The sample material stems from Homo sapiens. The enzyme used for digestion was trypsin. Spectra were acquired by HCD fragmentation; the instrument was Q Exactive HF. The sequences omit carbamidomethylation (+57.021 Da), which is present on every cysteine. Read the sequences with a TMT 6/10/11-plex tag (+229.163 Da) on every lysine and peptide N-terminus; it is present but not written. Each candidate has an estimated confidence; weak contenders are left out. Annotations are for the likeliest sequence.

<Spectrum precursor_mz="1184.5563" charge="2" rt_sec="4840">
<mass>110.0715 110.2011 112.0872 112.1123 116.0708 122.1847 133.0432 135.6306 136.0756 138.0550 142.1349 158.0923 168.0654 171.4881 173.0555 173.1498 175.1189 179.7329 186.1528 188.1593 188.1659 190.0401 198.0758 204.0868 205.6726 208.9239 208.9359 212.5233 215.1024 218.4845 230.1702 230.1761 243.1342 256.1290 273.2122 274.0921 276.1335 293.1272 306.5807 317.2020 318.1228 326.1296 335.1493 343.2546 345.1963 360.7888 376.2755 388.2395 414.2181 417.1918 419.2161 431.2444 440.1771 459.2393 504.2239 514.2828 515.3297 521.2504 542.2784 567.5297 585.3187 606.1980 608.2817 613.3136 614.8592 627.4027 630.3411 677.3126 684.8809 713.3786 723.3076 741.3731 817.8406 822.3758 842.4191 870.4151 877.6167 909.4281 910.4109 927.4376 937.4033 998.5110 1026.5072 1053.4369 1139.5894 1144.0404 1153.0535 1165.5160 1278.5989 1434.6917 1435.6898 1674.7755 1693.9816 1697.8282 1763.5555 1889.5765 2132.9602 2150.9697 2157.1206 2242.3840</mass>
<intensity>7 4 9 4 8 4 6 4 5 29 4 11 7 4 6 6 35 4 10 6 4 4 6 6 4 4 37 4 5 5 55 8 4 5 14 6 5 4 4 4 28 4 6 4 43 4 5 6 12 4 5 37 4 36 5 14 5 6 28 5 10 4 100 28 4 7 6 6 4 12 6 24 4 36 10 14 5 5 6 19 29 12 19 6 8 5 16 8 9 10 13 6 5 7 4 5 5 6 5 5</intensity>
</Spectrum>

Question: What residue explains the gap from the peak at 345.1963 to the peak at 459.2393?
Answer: Observed 114.0430, residue mass 114.0429, matched to asparagine (N).

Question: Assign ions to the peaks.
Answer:
- 175.1189: y1
- 335.1493: y2
- 521.2504: y4
- 608.2817: y5
- 723.3076: y6
- 822.3758: y7
- 937.4033: y8
- 1165.5160: y10
- 1278.5989: y11
- 1434.6917: y13
- 345.1963: b1
- 459.2393: b2
- 677.3126: b4
- 158.0923: y1-NH3
- 318.1228: y2-NH3
- 417.1918: y3-NH3
- 504.2239: y4-NH3
- 1674.7755: y15-NH3
- 542.2784: b3-CH4SO
- 613.3136: b4-CH4SO
- 741.3731: b5-CH4SO
- 870.4151: b6-CH4SO
- 927.4376: b7-CH4SO
- 1026.5072: b8-CH4SO
- 1139.5894: b9-CH4SO
- 317.2020: a1
- 431.2444: a2
- 112.0872: immonium R-NH3
- 133.0432: immonium C(cam)
- 230.1702: cleaved tag
- 1435.6898: y13 isotope

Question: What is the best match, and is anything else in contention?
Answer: DNM[Oxidation]AQEGVILDDVDSSVCR (confident, 99%)

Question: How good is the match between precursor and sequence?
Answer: With a calculated m/z of 1184.5515, the error comes to +4.0 ppm.